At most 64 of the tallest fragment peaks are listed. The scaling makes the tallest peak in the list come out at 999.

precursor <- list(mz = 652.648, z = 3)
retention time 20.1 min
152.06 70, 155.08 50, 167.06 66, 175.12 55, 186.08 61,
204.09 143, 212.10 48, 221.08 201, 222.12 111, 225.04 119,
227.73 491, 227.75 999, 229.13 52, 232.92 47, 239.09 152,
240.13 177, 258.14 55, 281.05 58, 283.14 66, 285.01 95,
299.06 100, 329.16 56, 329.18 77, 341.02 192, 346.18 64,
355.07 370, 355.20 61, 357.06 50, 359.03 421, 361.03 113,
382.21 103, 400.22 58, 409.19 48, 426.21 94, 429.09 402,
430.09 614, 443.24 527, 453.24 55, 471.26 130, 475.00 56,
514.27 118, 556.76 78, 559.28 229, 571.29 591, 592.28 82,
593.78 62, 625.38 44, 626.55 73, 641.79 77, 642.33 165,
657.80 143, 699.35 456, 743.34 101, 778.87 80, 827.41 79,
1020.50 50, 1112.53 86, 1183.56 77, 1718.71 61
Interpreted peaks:
175.12  y1 +R
346.18  y4 +GGG
443.24  y5 +P
222.12  y5 2+
514.27  y6 +A
571.29  y7 +G
642.33  y8 +A
699.35  y9 +G
827.41  y11 +GA
1112.53  y16
556.76  y16 2+
1183.56  y17 +A
592.28  y17 2+
743.34  y21 2+
778.87  y22 2+ +A
258.14  b3 +GTV
329.18  b4 +A
400.22  b5 +A
471.26  b6 +A
329.16  y4-NH3
426.21  y5-NH3
240.13  b3-H2O
382.21  b5-H2O
453.24  b6-H2O
212.10  internal PGG
283.14  internal GAPG
Interpretation: GTVAAASSGAAGGGGGGAGAGAPGGGR, probability 99%
Elemental formula: C76H126N30O31
Explained intensity: 38%
Neutral mass: 1954.922 Da
Order not shown by the fragments: G1-V3, S7-A10, G17-A18

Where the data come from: The digesting enzyme was trypsin. Precursor fragmentation: HCD.